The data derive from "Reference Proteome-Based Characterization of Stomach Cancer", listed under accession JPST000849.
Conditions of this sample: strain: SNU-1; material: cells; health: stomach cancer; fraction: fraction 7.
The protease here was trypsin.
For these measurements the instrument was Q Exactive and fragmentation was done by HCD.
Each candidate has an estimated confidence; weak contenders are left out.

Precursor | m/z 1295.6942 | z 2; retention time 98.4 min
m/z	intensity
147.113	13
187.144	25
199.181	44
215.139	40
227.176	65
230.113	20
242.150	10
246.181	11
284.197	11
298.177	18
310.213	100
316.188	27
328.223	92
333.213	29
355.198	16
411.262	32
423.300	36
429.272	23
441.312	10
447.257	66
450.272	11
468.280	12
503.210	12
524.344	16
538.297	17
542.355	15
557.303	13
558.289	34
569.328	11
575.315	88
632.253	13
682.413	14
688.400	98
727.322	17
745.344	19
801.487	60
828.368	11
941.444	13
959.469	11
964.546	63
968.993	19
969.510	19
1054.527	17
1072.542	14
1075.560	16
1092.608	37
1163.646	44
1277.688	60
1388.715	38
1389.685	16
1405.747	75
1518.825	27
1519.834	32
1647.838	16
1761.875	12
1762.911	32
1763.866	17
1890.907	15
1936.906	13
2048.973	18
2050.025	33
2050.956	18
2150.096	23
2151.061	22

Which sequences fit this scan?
{"IITITGTQDQ(+0.98)IQNAQYLLQNSVK": 0.90, "IITITGTQ(+0.98)DQIQNAQYLLQNSVK": 0.05}
These differ only in where the modification sits.

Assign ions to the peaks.
310.213: b3-H2O, 688.400: y6, 328.223: b3, 575.315: y5, 1405.747: y12, 447.257: y4, 227.176: b2, 964.546: y8, 801.487: y7, 1277.688: y11, 199.181: a2, 1163.646: y10, 215.139: int IT, 1388.715: y12-NH3, 1092.608: y9, 423.300: b4-H2O, 558.289: y5-NH3, 1519.834: y13+i, 1762.911: y15, 333.213: y3, 316.188: y3-NH3, 1518.825: y13, 187.144: int IT-CO, 429.272: int ITIT, 2150.096: y19, 230.113: int TQ, 524.344: b5-H2O, 542.355: b5, 1072.542: b10, 682.413: b7-H2O, 147.113: y1, 557.303: y5-H2O, 246.181: y2, 242.150: int IQ, 441.312: b4

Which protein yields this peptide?
Heterogeneous nuclear ribonucleoprotein K (HNRNPK, P61978), residues 434 to 456.

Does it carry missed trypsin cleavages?
Missed sites: 0.

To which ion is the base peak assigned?
You are looking at b3-H2O at m/z 310.213, which corresponds to the first 3 residues (IIT), charge 1+ after loss of water.

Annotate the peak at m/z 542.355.
m/z 542.355 is b5: the first 5 residues (IITIT), charge 1+.